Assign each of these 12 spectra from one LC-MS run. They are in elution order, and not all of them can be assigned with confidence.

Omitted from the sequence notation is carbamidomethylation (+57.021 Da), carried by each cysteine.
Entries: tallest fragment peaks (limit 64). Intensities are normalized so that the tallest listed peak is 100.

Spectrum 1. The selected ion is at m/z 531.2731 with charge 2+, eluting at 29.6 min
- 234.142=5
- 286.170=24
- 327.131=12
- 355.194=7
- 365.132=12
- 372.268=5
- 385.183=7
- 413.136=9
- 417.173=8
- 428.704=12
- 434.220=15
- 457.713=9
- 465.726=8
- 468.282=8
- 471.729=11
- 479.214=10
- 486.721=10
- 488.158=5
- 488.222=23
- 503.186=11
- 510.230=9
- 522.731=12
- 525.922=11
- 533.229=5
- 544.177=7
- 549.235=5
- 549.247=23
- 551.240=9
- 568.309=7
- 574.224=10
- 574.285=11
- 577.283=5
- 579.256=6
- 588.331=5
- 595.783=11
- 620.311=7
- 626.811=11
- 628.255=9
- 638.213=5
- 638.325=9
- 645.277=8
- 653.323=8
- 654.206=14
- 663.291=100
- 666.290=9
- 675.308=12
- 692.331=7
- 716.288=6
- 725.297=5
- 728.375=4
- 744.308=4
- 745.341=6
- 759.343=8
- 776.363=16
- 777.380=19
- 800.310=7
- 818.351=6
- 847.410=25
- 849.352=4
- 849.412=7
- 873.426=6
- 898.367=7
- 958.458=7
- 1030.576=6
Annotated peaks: no assignments
First choice: unassigned

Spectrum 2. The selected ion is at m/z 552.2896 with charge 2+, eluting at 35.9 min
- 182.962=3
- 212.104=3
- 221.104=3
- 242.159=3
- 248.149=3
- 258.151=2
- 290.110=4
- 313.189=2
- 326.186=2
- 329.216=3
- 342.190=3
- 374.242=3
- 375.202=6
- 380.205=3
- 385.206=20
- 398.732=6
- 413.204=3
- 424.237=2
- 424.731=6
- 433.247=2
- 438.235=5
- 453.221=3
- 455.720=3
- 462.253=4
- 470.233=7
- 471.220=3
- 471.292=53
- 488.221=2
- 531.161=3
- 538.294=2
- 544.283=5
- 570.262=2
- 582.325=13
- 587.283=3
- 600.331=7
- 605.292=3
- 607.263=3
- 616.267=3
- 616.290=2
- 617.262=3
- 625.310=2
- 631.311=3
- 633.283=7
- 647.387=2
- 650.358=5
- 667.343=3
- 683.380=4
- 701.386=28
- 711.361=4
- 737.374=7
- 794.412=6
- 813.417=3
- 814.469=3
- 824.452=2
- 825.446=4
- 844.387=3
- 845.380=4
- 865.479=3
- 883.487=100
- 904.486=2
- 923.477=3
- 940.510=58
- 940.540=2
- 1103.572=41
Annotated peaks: no assignments
First choice: unassigned

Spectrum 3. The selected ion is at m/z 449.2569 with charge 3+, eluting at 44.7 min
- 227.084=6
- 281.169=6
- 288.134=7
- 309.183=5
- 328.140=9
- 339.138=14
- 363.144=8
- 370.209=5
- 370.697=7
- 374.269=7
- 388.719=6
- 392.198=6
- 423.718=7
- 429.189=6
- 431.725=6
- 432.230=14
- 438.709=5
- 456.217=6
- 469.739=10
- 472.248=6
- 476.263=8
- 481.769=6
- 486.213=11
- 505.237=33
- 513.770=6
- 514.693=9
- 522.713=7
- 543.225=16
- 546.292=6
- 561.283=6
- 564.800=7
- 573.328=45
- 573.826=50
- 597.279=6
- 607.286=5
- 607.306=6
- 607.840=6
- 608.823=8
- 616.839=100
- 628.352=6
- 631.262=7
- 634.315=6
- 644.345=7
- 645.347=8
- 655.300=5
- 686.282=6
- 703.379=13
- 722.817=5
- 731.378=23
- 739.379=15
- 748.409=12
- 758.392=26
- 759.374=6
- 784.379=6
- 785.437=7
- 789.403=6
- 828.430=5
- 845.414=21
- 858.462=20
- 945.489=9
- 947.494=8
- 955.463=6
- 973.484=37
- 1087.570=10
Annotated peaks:
573.33: y_10^2
573.83: y_10^2 isotope
607.84: y_11-H2O^2
616.84: y_11^2
785.44: y_7
First choice: LSFGRPSVNQLK - uncertain, 45%

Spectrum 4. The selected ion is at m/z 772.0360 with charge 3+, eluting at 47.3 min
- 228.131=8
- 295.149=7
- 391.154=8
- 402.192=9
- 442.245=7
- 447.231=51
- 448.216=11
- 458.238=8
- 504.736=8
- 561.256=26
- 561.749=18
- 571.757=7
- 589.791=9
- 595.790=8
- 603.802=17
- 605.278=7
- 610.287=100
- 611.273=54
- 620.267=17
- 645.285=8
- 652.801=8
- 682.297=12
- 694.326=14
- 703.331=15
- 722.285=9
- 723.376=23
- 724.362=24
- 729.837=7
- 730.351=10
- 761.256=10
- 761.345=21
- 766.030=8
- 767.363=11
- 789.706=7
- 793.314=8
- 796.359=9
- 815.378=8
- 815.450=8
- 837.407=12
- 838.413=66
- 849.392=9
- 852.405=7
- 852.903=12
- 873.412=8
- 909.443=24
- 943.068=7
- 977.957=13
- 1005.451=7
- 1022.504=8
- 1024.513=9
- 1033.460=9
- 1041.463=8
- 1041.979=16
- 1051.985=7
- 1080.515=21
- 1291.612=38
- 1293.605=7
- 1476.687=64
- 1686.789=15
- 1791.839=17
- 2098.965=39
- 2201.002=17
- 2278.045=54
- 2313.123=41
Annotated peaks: no assignments
First choice: not identified
Several fragments fit a peptide of similar m/z: LTGSYYHNANLGNANIYSANR, charge 3, m/z 771.70; its peaks: y_4 447.23, y_6 723.38, y_9 1022.50, b_12 1291.61, b_14 1476.69, y_19 2098.97

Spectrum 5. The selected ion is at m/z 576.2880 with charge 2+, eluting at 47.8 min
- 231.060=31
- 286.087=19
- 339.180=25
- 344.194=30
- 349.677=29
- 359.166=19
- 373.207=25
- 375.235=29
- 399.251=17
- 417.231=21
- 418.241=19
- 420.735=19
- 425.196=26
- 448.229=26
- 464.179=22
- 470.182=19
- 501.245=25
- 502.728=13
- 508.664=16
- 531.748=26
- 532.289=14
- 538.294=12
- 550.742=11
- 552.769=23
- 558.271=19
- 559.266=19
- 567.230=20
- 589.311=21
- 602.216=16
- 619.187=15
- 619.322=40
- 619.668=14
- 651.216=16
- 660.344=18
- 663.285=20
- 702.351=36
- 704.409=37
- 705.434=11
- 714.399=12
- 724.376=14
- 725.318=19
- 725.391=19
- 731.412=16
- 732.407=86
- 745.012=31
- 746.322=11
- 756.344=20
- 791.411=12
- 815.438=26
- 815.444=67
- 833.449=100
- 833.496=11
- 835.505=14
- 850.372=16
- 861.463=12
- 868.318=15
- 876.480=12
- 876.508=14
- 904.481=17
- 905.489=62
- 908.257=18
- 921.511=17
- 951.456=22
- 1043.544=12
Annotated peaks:
418.24: y_3
619.32: y_5
714.40: y_6-H2O
732.41: y_6
First choice: MKCLNSDKR - outside chance, 35%

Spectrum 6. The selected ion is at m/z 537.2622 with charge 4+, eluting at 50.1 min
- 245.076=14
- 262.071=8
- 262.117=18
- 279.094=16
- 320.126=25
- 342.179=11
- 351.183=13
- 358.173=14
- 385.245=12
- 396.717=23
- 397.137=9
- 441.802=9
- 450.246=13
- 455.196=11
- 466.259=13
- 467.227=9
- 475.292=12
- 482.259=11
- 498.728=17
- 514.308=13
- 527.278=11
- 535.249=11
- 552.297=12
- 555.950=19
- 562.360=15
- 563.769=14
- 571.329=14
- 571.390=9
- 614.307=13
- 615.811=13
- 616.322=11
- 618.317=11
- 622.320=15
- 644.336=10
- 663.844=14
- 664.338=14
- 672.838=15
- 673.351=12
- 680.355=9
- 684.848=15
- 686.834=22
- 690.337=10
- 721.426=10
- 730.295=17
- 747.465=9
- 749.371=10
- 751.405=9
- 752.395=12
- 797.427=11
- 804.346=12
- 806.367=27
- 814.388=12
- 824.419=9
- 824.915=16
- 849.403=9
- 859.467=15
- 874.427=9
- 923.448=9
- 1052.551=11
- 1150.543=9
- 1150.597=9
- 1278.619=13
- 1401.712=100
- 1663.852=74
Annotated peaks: no assignments
First choice: no peptide assigned

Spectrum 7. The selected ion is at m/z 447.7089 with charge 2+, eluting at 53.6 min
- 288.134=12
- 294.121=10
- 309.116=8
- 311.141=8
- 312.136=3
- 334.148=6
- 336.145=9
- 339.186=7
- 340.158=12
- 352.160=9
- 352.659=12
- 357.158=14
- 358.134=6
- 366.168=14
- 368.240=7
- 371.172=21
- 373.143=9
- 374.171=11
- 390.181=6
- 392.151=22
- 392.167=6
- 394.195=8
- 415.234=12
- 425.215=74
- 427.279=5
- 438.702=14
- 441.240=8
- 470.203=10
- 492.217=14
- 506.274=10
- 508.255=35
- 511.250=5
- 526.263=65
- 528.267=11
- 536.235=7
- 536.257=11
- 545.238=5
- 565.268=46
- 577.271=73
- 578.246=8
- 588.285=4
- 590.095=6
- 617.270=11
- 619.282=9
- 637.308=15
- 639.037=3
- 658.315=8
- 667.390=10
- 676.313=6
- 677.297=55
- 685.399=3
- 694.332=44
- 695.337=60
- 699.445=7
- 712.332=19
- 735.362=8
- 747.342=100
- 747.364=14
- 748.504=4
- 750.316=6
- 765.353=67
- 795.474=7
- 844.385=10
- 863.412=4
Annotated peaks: no assignments
First choice: not identified

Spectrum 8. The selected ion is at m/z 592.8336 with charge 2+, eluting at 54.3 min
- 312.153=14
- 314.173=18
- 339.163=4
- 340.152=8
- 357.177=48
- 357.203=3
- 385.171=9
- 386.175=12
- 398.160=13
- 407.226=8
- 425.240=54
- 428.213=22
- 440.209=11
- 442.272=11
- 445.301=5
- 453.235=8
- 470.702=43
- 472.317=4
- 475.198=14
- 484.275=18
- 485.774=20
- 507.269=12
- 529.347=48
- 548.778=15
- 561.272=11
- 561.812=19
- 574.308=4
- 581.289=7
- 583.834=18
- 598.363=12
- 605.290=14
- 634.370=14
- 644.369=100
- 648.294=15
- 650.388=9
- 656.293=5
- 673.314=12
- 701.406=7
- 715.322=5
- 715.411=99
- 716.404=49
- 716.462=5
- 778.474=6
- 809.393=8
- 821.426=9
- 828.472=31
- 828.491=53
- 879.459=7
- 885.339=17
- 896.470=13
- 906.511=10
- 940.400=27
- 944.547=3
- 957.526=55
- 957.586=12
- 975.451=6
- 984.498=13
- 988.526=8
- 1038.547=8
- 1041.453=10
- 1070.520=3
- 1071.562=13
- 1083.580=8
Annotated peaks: no assignments
First choice: no confident match

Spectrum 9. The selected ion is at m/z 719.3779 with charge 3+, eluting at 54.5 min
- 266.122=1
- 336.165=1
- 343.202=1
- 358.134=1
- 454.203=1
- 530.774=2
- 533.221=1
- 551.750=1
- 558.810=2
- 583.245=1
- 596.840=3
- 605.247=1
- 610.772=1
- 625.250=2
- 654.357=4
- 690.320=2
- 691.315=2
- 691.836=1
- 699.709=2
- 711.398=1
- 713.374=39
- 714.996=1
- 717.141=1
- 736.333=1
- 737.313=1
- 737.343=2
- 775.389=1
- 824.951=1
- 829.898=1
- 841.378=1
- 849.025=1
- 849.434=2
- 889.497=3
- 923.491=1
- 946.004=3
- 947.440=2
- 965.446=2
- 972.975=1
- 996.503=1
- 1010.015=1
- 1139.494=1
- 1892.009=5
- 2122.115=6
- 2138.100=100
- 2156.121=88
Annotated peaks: no assignments
First choice: unidentified

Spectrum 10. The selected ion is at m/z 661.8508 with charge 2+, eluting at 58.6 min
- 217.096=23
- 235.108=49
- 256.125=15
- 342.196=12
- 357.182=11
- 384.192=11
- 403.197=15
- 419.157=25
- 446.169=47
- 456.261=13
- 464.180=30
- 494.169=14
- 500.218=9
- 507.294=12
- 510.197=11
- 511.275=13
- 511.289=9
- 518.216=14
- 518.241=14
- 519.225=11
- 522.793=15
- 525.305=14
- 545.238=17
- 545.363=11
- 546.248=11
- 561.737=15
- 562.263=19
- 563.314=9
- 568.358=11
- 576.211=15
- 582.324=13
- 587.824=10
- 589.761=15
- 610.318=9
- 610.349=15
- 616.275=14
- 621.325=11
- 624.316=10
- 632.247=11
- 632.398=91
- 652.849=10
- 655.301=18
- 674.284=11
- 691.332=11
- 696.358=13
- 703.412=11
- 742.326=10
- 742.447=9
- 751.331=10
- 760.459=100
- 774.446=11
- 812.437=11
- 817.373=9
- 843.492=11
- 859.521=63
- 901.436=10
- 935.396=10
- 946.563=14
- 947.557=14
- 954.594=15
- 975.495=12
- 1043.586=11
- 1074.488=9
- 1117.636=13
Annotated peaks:
217.10: b_2-H2O
235.11: b_2
652.85: precursor-H2O^2
774.45: y_6
975.50: y_8
First choice: FSLSNKEELQK - outside chance, 30%

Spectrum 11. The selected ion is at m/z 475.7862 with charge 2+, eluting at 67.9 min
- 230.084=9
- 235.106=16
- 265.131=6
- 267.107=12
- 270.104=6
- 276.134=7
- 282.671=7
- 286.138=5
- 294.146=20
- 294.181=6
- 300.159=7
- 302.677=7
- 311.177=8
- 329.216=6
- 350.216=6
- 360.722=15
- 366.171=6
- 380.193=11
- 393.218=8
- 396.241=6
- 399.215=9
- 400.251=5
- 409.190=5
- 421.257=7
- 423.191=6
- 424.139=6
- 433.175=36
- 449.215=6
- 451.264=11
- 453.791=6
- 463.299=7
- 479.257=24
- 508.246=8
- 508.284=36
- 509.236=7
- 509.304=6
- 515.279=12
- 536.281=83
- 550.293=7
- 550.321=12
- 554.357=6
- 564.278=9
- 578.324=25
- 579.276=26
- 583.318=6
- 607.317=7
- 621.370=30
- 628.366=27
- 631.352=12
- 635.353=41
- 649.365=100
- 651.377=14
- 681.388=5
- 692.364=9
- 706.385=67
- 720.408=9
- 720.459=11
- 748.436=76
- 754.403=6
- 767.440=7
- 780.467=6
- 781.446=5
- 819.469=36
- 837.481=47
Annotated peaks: no assignments
First choice: unassigned

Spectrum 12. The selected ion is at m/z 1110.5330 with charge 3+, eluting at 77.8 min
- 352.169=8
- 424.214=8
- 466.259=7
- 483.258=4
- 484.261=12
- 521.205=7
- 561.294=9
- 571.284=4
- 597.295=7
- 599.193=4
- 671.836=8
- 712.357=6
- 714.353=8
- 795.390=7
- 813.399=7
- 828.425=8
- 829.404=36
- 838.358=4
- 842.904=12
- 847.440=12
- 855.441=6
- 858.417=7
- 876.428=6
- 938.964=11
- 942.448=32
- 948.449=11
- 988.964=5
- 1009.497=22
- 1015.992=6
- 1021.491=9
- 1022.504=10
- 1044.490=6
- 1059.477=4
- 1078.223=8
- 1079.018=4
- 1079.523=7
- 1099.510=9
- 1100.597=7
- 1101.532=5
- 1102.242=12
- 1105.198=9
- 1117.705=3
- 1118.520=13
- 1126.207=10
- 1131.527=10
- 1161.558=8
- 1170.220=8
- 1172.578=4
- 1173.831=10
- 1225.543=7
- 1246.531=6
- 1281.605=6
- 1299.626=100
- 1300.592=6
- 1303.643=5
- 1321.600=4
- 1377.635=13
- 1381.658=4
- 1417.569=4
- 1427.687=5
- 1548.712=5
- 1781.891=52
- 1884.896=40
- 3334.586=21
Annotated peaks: no assignments
First choice: not identified

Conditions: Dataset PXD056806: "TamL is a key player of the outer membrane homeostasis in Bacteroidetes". The material is from Flavobacterium johnsoniae. Protease used: trypsin. Measurements were performed with timsTOF Pro as the instrument.